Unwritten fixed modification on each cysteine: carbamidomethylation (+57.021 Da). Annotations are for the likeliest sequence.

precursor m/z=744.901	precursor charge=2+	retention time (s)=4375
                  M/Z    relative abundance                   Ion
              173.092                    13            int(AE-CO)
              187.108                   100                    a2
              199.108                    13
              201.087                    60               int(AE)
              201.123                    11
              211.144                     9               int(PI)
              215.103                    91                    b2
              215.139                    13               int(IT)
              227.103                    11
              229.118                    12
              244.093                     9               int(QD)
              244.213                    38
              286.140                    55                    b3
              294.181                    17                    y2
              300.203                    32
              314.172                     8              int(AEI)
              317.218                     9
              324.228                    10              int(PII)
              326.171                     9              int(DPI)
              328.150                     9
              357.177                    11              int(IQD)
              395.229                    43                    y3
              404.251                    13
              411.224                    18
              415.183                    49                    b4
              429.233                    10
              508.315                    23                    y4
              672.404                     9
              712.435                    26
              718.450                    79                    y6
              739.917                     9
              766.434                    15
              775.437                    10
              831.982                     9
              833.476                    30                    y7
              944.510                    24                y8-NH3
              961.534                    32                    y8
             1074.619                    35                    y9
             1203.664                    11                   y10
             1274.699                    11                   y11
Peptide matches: {"DVAEIQDPIITFK": "99%"}
Chemical formula: C68H109N15O22; Theoretical neutral mass: 1487.7872 Da; Share of listed intensity explained: 75%; Cleavages seen: 9 of 12; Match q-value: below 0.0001; From protein: Inositol polyphosphate 5-phosphatase, putative (EHI_153490, C4LSE0); Position in protein: 41-53; Measured neutral mass: 1487.787 Da; Order not shown by the fragments: D1-V2, P8-I9, F12-K13

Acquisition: This sample is of Entamoeba histolytica HM-1:IMSS origin. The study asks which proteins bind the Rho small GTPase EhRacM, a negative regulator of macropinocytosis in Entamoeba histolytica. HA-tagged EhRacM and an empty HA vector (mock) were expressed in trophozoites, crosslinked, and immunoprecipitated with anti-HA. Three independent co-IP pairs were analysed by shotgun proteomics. Sample conditions: strain: HM-1:IMSS; material: trophozoites; genotype: HA-EhRacM overexpression; treatment: DSP crosslinking; medium: BIS medium; extract: anti-HA co-immunoprecipitation eluate. Proteolytic enzyme: trypsin. Mass spectrometer used: Orbitrap Fusion Lumos.